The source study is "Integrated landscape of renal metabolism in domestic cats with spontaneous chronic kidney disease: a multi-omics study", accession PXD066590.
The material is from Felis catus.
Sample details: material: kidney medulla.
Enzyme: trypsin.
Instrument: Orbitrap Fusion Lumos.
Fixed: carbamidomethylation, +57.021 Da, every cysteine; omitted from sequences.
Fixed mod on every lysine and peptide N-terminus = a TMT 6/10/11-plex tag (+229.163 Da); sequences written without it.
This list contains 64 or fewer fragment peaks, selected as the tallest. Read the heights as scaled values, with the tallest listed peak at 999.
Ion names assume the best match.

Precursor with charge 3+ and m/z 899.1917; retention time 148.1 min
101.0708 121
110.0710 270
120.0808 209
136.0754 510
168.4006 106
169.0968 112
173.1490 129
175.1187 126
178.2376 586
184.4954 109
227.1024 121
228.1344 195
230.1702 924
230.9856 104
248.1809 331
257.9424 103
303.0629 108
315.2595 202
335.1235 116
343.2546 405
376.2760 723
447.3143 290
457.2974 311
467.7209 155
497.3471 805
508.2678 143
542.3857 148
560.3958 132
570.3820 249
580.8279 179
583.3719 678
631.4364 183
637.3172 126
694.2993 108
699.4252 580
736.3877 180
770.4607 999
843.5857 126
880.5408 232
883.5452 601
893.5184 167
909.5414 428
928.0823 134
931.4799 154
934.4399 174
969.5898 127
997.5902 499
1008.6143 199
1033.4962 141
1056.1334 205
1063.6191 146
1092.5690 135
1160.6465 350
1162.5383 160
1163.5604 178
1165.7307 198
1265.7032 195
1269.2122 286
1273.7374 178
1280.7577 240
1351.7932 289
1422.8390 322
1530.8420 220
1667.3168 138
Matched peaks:
  376.2760 y1
  497.3471 y4++
  1165.7307 y6
  583.3719 y6++
  1280.7577 y7
  1351.7932 y8
  1422.8390 y9
  343.2546 b1
  457.2974 b2
  570.3820 b3
  699.4252 b4
  770.4607 b5
  883.5452 b6
  997.5902 b7
  1160.6465 b8
  1273.7374 b9
  1530.8420 b12
  315.2595 a1
  542.3857 a3
  969.5898 a7
  893.5184 parent-NH3+++
  228.1344 int(NL)
  120.0808 Imm-F
  136.0754 Imm-Y
  230.1702 tag ion
Possible sequences:
1. LNLEAINYLAADGDFKIK, 99%
Modifications: only the fixed ones | Elemental formula: C116[13C]12H206N25[15N]3O34 | Cleavages seen: 14 of 17 | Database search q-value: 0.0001 | Taxon: Felis catus | Stretches of unproven order: G13-D14, F15-I17